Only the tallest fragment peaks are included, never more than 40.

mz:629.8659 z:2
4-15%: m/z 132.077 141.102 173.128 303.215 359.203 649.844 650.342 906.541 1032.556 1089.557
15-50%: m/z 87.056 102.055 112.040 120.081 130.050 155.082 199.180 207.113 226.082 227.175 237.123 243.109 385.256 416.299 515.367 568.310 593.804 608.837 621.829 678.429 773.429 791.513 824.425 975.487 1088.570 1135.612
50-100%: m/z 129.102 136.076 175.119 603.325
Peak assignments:
m/z 1032.556: y9
m/z 227.175: b2
m/z 129.102: y1-H2O
m/z 199.180: a2
m/z 87.056: Imm-N
m/z 102.055: Imm-E
Best hit: ILEEISITVNK
Confidence: toss-up
Observed mass: 1257.717 Da

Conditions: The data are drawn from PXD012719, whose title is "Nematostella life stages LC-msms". The sample derives from Nematostella vectensis. Peptides were generated by digestion with trypsin. The spectra come from Q Exactive, and fragmentation was by HCD.